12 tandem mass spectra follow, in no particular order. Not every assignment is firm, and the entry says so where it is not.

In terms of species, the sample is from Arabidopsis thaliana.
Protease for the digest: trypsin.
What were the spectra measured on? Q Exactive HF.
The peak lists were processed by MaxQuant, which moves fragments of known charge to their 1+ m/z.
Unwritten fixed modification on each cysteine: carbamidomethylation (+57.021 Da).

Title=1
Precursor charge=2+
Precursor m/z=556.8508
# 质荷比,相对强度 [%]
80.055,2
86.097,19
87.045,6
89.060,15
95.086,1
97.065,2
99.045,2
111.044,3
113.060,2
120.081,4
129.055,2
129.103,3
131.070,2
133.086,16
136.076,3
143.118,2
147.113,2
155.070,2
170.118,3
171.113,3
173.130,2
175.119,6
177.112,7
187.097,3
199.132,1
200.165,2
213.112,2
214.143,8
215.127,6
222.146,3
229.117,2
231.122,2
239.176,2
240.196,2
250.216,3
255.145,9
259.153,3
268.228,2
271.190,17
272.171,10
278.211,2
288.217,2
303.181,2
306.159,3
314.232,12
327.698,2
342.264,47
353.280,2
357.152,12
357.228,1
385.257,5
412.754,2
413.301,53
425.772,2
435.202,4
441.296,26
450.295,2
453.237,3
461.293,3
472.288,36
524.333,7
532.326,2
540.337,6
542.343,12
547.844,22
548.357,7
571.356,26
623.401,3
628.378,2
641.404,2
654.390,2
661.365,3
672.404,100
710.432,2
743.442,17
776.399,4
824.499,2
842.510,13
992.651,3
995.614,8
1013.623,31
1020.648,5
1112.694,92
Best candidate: none found

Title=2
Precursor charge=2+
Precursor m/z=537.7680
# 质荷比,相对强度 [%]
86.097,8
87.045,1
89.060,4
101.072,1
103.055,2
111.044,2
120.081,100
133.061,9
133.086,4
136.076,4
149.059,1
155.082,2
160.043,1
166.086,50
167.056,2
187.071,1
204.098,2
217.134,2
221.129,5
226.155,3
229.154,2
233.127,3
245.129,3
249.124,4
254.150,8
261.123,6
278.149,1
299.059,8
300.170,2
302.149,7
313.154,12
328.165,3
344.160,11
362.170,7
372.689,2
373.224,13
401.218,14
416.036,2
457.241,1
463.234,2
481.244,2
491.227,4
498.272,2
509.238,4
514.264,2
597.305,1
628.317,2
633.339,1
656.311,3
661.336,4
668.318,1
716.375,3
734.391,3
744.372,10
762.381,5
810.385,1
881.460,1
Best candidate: no reliable match

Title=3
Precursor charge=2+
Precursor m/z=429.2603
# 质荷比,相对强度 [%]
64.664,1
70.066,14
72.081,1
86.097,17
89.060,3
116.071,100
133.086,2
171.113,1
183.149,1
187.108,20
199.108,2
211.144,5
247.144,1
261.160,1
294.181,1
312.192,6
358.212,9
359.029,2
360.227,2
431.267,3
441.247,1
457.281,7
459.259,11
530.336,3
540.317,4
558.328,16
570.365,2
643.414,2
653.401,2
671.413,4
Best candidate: VSLPLSNK
P(correct): 25%
Also possible: something else (confidence 75%)
Peak labels: [(70.07, "imm P"), (72.08, "imm V"), (86.10, "imm L/I"), (187.11, "b2"), (261.16, "y2"), (540.32, "y5-18"), (558.33, "y5"), (653.40, "y6-18"), (671.41, "y6")]

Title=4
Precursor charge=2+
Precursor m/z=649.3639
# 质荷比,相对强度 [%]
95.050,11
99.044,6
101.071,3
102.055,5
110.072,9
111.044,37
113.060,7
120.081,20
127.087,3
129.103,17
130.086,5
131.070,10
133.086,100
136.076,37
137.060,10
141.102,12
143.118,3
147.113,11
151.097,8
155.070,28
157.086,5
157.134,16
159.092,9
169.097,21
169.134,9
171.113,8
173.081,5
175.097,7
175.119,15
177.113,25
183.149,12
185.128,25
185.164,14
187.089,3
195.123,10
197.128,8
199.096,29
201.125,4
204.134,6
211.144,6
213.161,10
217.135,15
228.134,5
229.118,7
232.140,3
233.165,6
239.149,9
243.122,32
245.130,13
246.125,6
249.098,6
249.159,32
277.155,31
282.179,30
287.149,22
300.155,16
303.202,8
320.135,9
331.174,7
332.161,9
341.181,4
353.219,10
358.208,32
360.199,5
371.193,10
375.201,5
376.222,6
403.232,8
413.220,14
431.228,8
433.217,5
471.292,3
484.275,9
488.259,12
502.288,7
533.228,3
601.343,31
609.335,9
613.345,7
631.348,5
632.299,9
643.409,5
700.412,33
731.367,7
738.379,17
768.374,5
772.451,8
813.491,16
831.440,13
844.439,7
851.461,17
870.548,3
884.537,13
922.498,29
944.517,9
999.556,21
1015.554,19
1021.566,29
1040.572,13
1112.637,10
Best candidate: YLVAIEYIGTR
P(correct): 90%
Molecular formula: C61H96N14O17
Precursor error: +4.2 ppm
Stretches of unproven order: Y1-L2, Y7-T10
Peak labels: [(102.06, "imm E"), (136.08, "imm Y"), (175.12, "y1"), (249.16, "a2"), (277.16, "b2"), (358.21, "b3-18"), (376.22, "b3"), (609.34, "y5"), (738.38, "y6"), (851.46, "y7"), (922.50, "y8"), (1021.57, "y9")]

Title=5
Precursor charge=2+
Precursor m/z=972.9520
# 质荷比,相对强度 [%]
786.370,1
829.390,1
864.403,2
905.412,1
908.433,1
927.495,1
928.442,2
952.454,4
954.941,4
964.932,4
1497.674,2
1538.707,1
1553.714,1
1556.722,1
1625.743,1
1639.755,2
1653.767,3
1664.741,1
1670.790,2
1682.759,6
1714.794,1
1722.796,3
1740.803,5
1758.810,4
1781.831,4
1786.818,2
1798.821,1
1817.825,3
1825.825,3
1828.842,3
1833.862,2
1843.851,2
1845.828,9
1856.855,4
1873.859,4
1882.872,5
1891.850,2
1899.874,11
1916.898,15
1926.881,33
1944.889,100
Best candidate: unassigned

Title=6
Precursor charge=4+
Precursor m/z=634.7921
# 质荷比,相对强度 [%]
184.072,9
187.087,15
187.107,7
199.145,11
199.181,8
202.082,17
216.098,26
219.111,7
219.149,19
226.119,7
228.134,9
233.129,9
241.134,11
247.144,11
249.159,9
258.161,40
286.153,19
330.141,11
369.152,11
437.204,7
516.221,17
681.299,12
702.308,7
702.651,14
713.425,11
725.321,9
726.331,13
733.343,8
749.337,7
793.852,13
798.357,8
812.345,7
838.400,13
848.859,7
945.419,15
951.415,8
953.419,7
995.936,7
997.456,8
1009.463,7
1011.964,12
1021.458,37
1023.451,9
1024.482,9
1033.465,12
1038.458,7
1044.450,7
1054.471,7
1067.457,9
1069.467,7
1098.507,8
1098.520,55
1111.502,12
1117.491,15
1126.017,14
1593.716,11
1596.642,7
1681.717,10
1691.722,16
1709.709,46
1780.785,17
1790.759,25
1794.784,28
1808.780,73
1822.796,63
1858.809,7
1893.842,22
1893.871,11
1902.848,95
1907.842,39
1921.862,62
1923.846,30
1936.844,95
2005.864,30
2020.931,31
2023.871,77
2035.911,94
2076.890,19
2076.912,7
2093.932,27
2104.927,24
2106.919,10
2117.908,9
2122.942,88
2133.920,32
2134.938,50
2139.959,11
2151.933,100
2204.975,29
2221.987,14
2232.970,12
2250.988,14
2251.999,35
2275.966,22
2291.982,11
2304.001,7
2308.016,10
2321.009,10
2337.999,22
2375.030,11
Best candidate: no reliable match

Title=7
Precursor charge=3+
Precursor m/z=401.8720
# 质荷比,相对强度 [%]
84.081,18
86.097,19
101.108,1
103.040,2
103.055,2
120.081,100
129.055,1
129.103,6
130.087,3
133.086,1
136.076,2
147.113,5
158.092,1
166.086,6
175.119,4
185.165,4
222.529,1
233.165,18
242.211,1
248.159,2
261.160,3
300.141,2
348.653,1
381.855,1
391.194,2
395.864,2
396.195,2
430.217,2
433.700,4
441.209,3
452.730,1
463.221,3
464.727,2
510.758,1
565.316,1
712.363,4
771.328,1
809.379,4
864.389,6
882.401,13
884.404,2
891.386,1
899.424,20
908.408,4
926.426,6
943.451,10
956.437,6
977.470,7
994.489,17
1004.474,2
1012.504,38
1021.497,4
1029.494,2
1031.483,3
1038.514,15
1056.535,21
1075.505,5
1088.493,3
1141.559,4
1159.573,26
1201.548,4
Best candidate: no confident match

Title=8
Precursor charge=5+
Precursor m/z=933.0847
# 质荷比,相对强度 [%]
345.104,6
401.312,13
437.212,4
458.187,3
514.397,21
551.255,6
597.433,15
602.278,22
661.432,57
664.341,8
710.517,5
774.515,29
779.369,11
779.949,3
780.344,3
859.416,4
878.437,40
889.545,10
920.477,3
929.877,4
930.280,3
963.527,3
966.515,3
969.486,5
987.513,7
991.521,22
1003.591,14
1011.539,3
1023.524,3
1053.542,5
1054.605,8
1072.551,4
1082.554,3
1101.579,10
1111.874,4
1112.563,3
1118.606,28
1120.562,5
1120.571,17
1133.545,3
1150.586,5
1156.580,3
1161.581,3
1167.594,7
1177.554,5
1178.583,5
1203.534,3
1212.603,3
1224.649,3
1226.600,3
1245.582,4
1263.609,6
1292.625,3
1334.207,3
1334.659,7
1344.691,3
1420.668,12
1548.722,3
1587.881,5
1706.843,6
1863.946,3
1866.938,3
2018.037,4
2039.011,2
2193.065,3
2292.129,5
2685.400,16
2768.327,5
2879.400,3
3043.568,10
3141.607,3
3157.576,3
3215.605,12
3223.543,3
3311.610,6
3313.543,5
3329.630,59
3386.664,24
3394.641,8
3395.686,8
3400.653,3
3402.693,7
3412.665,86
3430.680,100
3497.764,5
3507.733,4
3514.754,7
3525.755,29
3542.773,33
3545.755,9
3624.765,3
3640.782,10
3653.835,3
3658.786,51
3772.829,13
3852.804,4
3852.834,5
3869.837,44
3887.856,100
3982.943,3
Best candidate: unidentified

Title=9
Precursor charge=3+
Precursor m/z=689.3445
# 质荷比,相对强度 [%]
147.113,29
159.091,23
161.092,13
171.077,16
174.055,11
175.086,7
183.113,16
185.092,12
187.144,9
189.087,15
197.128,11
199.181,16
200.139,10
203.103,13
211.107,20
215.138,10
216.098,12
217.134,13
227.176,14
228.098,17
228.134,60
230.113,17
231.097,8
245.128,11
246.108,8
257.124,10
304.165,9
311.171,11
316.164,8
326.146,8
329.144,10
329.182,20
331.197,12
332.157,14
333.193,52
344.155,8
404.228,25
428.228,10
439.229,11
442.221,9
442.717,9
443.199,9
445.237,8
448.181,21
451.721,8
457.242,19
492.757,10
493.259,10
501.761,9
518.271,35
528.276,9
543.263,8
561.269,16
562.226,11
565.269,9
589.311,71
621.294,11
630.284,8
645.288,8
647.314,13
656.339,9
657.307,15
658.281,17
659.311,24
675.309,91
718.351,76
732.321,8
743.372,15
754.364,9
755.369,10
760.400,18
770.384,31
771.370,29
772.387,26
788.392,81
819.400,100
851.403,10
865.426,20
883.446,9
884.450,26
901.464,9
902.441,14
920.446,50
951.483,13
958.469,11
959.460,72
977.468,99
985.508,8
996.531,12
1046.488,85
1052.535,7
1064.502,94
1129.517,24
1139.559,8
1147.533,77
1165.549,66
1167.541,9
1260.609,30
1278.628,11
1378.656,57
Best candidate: no confident match

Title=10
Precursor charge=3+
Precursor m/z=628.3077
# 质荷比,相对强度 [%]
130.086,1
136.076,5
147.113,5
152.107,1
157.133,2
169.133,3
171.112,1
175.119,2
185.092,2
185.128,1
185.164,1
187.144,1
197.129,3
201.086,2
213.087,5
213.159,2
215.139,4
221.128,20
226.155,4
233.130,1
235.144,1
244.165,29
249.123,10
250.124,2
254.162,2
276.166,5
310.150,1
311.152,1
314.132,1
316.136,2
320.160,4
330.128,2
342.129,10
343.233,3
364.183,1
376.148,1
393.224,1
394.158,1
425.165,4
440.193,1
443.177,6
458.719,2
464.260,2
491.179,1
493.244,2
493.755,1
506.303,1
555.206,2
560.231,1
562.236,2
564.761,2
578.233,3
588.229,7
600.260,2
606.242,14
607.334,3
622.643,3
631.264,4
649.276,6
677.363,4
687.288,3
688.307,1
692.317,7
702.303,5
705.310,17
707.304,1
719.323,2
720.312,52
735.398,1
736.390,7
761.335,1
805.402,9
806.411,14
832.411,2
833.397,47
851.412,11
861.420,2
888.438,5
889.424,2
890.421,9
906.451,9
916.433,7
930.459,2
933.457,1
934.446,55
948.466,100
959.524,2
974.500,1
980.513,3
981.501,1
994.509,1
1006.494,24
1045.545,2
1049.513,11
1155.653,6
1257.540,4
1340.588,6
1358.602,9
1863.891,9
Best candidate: unassigned

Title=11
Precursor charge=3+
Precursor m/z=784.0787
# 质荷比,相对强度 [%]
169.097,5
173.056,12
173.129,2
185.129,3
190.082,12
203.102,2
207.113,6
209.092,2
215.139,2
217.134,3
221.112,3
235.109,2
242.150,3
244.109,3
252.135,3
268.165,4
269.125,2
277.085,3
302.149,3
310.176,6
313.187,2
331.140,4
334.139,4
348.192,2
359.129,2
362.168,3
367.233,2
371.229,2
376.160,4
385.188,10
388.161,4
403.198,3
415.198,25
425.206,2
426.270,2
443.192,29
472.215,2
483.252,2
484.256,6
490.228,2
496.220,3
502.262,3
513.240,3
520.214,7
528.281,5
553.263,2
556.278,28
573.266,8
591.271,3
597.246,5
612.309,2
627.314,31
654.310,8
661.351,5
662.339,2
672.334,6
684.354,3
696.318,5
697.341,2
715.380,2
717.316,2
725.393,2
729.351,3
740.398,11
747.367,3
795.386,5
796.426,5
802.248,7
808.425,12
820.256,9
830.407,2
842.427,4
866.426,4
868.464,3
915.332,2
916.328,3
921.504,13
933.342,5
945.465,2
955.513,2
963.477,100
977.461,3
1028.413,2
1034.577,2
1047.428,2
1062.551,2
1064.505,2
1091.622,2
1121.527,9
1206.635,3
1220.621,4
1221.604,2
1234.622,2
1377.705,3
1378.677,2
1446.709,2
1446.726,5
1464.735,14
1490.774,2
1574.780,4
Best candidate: no reliable match

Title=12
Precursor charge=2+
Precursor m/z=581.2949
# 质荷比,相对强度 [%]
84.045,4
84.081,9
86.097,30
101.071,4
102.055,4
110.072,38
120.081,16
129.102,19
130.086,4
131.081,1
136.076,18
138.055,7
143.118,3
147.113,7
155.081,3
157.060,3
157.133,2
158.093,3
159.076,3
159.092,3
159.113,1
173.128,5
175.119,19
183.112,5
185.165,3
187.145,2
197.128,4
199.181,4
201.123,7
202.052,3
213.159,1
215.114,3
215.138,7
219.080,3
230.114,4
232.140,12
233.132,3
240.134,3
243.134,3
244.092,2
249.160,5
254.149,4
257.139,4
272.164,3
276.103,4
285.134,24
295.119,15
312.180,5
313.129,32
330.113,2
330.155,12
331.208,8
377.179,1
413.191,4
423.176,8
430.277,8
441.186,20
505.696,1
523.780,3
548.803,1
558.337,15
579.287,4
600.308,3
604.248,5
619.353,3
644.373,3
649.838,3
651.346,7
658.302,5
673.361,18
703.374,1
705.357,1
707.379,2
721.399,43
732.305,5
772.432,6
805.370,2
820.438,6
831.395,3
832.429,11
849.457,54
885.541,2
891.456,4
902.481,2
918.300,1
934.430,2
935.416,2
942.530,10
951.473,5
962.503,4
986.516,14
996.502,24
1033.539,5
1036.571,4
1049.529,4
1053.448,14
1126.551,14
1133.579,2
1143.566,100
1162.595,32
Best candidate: unassigned